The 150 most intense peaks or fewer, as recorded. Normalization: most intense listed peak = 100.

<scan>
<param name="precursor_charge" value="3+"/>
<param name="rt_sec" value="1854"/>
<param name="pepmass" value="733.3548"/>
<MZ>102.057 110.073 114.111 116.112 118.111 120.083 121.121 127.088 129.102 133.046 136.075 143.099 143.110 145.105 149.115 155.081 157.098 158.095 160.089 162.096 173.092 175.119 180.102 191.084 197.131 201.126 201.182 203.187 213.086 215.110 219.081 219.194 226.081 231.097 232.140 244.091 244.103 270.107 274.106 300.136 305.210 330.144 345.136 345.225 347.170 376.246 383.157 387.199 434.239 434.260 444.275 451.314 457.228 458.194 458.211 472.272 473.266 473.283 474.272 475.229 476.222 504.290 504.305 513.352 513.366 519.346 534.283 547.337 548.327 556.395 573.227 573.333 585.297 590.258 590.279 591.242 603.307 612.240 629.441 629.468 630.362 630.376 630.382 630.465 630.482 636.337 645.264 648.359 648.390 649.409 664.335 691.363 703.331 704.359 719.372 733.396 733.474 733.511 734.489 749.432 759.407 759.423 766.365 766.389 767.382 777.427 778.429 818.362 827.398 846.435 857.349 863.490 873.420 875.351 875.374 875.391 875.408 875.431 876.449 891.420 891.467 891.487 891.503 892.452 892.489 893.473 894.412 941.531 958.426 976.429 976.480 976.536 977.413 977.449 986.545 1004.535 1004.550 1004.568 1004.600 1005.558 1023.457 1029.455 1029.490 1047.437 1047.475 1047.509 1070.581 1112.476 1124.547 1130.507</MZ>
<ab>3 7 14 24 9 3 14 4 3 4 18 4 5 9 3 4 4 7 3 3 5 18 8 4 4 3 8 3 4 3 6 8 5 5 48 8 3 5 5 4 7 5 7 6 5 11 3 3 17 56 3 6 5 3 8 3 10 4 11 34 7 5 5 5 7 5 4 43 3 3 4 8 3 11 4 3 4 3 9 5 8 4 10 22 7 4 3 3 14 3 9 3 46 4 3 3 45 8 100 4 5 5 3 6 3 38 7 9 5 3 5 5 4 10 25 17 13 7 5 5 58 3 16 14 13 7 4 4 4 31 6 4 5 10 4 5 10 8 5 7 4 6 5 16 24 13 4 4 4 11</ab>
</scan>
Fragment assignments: y1 = 175.119 | y2 = 232.140 | y3 = 347.170 | y4 = 475.229 | y5 = 590.258 | y6 = 703.331 | y7 = 818.362 | y8 = 875.391 | y9 = 976.429 | y10 = 1047.475 | b1 = 434.260 | b2 = 547.337 | b3 = 648.390 | b4 = 777.427 | b5 = 891.467 | b6 = 1004.550 | y1-NH3 = 158.095 | y2-NH3 = 215.110 | y3-NH3 = 330.144 | y4-NH3 = 458.194 | y5-NH3 = 573.227 | y9-H2O = 958.426 | y10-H2O = 1029.455 | y11-CH4SO = 1130.507 | b3-H2O = 630.376 | b4-H2O = 759.423 | b6-H2O = 986.545 | a2 = 519.346 | a4 = 749.432 | internal-AT-H2O = 155.081 | internal-AT = 173.092 | internal-M[Oxidation]A-CO = 191.084 | internal-TE-H2O = 213.086 | internal-M[Oxidation]A = 219.081 | internal-EN-H2O = 226.081 | internal-TE = 231.097 | internal-EN = 244.091 | immonium E = 102.057 | cleaved tag = 305.210 | reporter ion = 114.111 | reporter ion = 116.112 | reporter ion = 118.111 | reporter ion = 121.121 | b4 isotope = 778.429 | b6 isotope = 1005.558
Putative IDs:
1) [iTRAQ8plex]-EITENLM[Oxidation]ATGDLDQDGR (prob. 0.99)
Theoretical neutral mass: 2197.0475 Da
Precursor error: -2.3 ppm
Explained intensity: 45%
Cleavages seen: 16 of 16
Source protein: Lymphocyte cytosolic protein 1 (LCP1, A0ABI7ZKA3)
Protein positions: 176-192
Taxon: Felis catus
Measured neutral mass: 2197.043 Da
Residues whose order the peaks leave open: none

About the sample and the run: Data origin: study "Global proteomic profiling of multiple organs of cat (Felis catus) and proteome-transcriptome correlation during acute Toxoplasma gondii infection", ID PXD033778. Biological source: Felis catus. The digesting enzyme was trypsin. The mass spectrometer was TripleTOF 5600.